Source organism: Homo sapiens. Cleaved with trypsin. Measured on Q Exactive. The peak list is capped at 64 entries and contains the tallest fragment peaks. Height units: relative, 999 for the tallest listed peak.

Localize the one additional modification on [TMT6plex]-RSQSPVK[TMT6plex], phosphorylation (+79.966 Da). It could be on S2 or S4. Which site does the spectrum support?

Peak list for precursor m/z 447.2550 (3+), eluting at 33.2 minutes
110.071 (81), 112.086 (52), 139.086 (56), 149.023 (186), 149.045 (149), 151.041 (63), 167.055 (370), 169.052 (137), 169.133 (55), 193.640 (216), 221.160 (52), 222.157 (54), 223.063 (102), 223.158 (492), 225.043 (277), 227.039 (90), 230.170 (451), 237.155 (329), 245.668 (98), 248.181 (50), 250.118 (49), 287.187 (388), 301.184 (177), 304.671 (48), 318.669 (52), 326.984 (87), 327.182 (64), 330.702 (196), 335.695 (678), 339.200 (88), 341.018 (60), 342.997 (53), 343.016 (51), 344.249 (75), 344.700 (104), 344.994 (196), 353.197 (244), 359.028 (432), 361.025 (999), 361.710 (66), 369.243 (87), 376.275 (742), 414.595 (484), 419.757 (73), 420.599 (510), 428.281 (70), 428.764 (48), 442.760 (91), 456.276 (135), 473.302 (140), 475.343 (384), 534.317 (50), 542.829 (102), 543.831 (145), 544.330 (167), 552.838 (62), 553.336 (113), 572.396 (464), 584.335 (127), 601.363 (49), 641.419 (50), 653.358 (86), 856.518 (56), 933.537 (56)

The ions b2++ at 237.155, b3++ at 301.184 and b2+ at 473.302 fit S4 and not S2. The modification sits at S4, so the peptide is [TMT6plex]-RSQS[Phospho]PVK[TMT6plex].

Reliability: near certain, 99%
Marked peaks: 112.086 is imm. R-NH3, 193.640 is b1++, 230.170 is intact tag, 237.155 is b2++, 301.184 is b3++, 335.695 is b4-H3PO4++, 376.275 is y1+, 414.595 is p-H3PO4+++, 456.276 is b2-NH3+, 473.302 is b2+, 475.343 is y2+, 572.396 is y3+, 584.335 is b3-NH3+, 601.363 is b3+, 641.419 is y4-H3PO4+